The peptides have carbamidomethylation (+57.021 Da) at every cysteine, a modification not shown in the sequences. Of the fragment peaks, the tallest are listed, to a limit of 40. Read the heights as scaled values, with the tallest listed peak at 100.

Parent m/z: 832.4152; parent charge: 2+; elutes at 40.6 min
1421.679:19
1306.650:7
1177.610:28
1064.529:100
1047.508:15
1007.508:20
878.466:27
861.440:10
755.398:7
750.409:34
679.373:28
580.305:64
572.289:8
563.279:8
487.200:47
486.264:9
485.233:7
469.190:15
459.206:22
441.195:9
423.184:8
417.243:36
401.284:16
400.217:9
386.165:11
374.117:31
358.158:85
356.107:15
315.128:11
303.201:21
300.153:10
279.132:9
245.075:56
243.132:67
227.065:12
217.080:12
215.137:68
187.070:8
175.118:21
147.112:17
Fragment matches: y1 +K = 147.112, y3 +GV = 303.201, y4 +N = 417.243, y5 +Y = 580.305, y6 +V = 679.373, y7 +A = 750.409, y8 +Q = 878.466, y9 +E = 1007.508, y10 +G = 1064.529, y11 +L = 1177.610, y12 +E = 1306.650, y13 +D = 1421.679, b2 +IE = 243.132, b3 +D = 358.158, b4 +E = 487.200, y4-NH3 = 400.217, y5-NH3 = 563.279, y8-NH3 = 861.440, y10-NH3 = 1047.508, b4-H2O = 469.190, a2 = 215.137, a4 = 459.206, int. GE = 187.070, int. ED-CO = 217.080, int. ED-H2O = 227.065, int. ED = 245.075, int. ELG = 300.153, int. GEQ = 315.128, int. EDE-H2O = 356.107, int. EDE = 374.117, int. GEQA = 386.165
Top candidate: IEDELGEQAVYNGVK
Conf.: 0.99
PTMs: none; Calculated monoisotopic mass: 1662.8101 Da; Mass error: +3.5 ppm; Share of listed intensity explained: 91%; Bonds covered: 12 of 14; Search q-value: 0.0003; Measured neutral mass: 1662.816 Da

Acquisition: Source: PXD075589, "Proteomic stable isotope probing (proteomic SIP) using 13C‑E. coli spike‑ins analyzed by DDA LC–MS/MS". Recorded for this sample: organism: mouse gut microbiome with Escherichia coli spike-in; material: feces peptides spiked with E. coli peptides; treatment: 13C-labeled E. coli peptide spike-in; dose: 50 atom% 13C. Cleaved with trypsin. How were the spectra acquired? On Orbitrap Fusion, using HCD.